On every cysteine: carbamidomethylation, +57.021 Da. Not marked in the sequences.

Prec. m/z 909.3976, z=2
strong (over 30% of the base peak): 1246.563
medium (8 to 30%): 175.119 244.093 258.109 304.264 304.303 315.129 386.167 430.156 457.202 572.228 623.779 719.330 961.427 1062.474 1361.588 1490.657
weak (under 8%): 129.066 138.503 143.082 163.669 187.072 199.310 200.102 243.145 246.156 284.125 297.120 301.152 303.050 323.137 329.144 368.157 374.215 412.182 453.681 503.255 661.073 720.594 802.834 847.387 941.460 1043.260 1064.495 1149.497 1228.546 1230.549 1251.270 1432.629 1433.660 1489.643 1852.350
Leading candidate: AADAGADPSTNQSEEGAAR
Confidence: 0.99
Alternatives: none
Mods: none
Formula: C70H112N24O33
Calculated mass: 1816.7824 Da
Intensity explained: 76%
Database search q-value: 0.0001
Order not shown by the fragments: S13-E14, G16-A17
Peak assignments: internal-AG at 129.066, b2 at 143.082, y1 at 175.119, internal-AD at 187.072, internal-AGA at 200.102, internal-DAG at 244.093, y2 at 246.156, b3 at 258.109, internal-ADP at 284.125, a4 at 301.152, internal-ADAG at 315.129, b4 at 329.144, b5-H2O at 368.157, y4 at 374.215, b5 at 386.167, b6 at 457.202, y5 at 503.255, b7 at 572.228, y12^2 at 623.779, y7 at 719.330, y8 at 847.387, y9 at 961.427, y10 at 1062.474, y11 at 1149.497, y12-H2O at 1228.546, y12 at 1246.563, y13 at 1361.588, y14 at 1432.629, y15 at 1489.643, y15 13C at 1490.657

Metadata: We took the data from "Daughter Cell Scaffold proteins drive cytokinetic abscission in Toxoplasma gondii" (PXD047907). The analysed material came from Toxoplasma gondii GT1. The sample: material: tachyzoites. Enzyme used for proteolysis: trypsin. Data were collected on Q Exactive.